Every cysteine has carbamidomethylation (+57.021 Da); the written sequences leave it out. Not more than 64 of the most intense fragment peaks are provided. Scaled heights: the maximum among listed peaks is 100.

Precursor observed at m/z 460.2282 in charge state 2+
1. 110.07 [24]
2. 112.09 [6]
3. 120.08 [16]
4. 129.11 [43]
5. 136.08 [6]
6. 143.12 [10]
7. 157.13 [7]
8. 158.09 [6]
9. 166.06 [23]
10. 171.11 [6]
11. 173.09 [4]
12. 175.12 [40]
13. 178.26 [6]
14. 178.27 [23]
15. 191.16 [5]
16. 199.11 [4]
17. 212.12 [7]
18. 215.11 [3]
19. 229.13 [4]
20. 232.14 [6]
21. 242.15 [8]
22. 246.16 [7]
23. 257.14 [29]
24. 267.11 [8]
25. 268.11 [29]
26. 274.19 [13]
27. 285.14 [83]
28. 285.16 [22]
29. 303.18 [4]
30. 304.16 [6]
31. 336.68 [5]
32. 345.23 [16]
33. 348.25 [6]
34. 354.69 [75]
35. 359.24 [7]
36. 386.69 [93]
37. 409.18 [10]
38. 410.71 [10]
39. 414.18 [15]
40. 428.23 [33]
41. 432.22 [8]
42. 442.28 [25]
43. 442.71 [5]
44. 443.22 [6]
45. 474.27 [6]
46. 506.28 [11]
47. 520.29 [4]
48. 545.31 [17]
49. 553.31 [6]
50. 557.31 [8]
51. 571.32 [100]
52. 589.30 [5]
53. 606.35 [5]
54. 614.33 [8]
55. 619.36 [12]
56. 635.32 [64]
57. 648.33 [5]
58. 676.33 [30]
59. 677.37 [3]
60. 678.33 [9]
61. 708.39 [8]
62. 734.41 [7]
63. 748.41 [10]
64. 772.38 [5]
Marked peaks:
- immonium H, 110.07
- immonium R-NH3, 112.09
- immonium F, 120.08
- y_1-NH3, 158.09
- y_1, 175.12
- y_2-NH3, 229.13
- y_2, 246.16
- a_2, 257.14
- b_2, 285.14
- y_6-CH4SO²⁺, 354.69
- y_3, 359.24
- y_6²⁺, 386.69
- b_3, 414.18
- precursor-CH4SO²⁺, 428.23
- y_4-CH4SO, 442.28
- y_4, 506.28
- y_5-CH4SO, 571.32
- y_5, 635.32
- y_6-CH4SO, 708.39
- y_6, 772.38
Likeliest peptide: FHEM(ox)IAR
Confidence in the match: secure
Alternatives: none
Error: +4.0 ppm
Share of listed intensity explained: 59%
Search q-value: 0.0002
Source protein: Phosphatase protein (RHE_CH03318, Q2K504)
Species: Rhizobium etli
Precursor neutral mass: 918.442 Da

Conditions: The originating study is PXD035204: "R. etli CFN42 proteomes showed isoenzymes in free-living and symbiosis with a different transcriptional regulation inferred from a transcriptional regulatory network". Species of origin: Rhizobium etli CFN 42. Conditions of this sample: strain: CFN42; material: bacteroids from root nodules; setting: symbiosis with Phaseolus vulgaris; time: 18 days post-inoculation. The protease here was trypsin. Recorded with HCD fragmentation (instrument: LTQ).